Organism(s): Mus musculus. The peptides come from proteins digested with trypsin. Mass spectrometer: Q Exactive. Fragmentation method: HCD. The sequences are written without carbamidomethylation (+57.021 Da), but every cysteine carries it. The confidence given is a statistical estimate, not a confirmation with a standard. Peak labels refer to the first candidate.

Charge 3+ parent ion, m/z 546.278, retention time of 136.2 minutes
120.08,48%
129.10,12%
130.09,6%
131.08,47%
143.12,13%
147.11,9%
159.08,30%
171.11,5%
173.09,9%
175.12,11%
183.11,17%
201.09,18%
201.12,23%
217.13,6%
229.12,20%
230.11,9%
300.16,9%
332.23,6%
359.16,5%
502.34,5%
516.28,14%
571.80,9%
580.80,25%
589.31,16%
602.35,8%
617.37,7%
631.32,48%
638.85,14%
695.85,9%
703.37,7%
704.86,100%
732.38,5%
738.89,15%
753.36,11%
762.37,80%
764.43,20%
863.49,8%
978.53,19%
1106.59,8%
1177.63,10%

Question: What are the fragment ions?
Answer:
  175.12 y1 +R
  516.28 y8(2+)
  580.80 y9(2+) +E
  631.32 y10(2+) +T
  704.86 y11(2+) +F
  762.37 y12(2+) +D
  229.12 b2 +LD
  571.80 y9-H2O(2+)
  695.85 y11-H2O(2+)
  753.36 y12-H2O(2+)
  201.12 a2
  120.08 F immonium

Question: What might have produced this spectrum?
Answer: LDFTEEEELLSRR, 99%